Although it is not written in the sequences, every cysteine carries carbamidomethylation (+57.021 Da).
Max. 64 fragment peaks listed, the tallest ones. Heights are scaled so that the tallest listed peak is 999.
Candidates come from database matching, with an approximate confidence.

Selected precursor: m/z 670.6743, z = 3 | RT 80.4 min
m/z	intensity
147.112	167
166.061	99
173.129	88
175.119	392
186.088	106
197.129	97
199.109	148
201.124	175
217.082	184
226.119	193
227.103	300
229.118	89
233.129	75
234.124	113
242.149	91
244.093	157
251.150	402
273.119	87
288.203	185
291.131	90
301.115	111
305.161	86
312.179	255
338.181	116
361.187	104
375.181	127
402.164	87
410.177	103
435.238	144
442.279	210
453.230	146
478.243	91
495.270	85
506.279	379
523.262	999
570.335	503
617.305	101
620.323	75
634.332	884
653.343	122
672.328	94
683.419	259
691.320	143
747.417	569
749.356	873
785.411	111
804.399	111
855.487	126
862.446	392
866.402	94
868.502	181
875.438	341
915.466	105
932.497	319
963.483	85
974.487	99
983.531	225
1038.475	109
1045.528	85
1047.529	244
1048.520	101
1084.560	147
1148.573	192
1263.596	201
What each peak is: y1 (175.119); y2 (288.203); y3 (435.238); y4 (506.279); y5 (634.332); y6 (747.417); y8 (932.497); y9 (1047.529); y10 (1148.573); b2 (251.150); b3 (338.181); b5 (523.262); b6 (620.323); b7 (749.356); b7++ (375.181); b8 (862.446); b9 (963.483); b12 (1263.596); y4-CH4SO (442.279); y5-CH4SO (570.335); y5-NH3 (617.305); y6-CH4SO (683.419); y8-CH4SO (868.502); y8-NH3 (915.466); y9-CH4SO (983.531); a5 (495.270); int(AN) (186.088); int(PE-CO) (199.109); int(TD) (217.082); int(PE) (227.103); int(QI) (242.149); int(SAN) (273.119); int(DGQ) (301.115); int(TDGQ) (402.164); int(HSAN) (410.177)
Candidate: IHSANPELTDGQIQAM[Oxidation]LR, firm, 99%
Elemental formula: C84H140N26O29S
Monoisotopic mass: 2009.0000 Da
Precursor neutral mass: 2009.001 Da

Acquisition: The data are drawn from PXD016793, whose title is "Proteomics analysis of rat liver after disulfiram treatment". Sample: Rattus norvegicus. Experimental condition: strain: Sprague-Dawley; material: liver; treatment: none (standard diet alone); dose: 0 mg/kg body weight; medium: standard diet; time: 12 weeks. The digestion used trypsin. Mass spectrometer: Q Exactive. Fragmentation method: HCD.